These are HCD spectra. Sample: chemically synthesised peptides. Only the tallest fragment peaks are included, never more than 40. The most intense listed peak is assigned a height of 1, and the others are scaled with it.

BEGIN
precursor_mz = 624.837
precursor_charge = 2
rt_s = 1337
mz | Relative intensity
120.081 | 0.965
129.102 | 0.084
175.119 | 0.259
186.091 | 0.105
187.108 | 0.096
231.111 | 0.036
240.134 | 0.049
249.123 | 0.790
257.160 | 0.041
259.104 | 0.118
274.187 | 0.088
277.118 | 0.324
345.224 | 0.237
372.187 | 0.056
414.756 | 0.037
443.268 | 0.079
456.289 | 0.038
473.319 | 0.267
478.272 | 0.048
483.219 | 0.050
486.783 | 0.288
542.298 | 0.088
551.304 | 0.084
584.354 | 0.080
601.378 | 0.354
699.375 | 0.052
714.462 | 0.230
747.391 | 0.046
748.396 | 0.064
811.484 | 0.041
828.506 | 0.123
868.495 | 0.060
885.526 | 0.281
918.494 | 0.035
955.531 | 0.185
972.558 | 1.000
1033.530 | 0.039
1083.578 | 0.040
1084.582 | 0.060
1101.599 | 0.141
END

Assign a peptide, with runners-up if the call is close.
FESGNLQKAVR
ID confidence: 99%

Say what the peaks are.
120.081 [F immonium]; 175.119 [y1]; 249.123 [a2]; 257.160 [y2-NH3]; 259.104 [internal-SGN]; 274.187 [y2]; 277.118 [b2]; 345.224 [y3]; 372.187 [internal-SGNL]; 414.756 [y7^2]; 443.268 [y8^2]; 456.289 [y4-NH3]; 473.319 [y4]; 478.272 [y9-NH3^2]; 486.783 [y9^2]; 542.298 [y10-H2O^2]; 551.304 [y10^2]; 584.354 [y5-NH3]; 601.378 [y5]; 714.462 [y6]; 811.484 [y7-NH3]; 828.506 [y7]; 868.495 [y8-NH3]; 885.526 [y8]; 955.531 [y9-NH3]; 972.558 [y9]; 1084.582 [y10-NH3]; 1101.599 [y10]

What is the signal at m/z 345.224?
You are looking at y3 at m/z 345.224, which corresponds to the last 3 residues (AVR), charge 1+.

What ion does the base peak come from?
That's y9 at m/z 972.558, in other words the last 9 residues (SGNLQKAVR), charge 1+.